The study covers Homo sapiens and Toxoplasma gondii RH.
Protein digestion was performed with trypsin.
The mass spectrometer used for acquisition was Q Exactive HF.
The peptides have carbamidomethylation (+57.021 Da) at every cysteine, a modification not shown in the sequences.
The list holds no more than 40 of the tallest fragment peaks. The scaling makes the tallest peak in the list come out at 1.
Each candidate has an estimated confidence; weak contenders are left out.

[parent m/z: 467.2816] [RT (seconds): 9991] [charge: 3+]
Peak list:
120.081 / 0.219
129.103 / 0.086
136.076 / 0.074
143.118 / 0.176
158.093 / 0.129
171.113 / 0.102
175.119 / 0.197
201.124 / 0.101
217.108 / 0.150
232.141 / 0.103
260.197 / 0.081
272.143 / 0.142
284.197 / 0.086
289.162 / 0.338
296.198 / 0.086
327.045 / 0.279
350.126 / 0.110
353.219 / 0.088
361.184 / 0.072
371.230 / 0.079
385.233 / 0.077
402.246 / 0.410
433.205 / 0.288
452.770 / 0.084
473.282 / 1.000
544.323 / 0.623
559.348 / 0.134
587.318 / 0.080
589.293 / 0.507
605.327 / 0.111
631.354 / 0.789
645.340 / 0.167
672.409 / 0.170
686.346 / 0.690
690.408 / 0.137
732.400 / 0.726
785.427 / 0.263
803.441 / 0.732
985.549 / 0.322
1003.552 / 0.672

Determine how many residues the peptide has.
It has 15 residues.

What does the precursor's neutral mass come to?
It comes to 1398.823 Da, via (m/z − 1.00728) × 3.

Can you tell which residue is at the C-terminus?
Arginine (R)

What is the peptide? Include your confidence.
AVILSLATSAAIGGR (99%)

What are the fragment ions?
143.12 is a2; 158.09 is y1-NH3; 171.11 is b2; 175.12 is y1; 201.12 is int(LS); 232.14 is y2; 284.20 is b3; 289.16 is y3; 402.25 is y4; 473.28 is y5; 544.32 is y6; 631.35 is y7; 732.40 is y8; 785.43 is y9-H2O; 803.44 is y9; 985.55 is y11-H2O; 1003.55 is y11

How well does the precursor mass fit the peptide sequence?
The m/z calculates to 467.2804, so the error is +2.5 ppm.

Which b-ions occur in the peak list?
b2 and b3.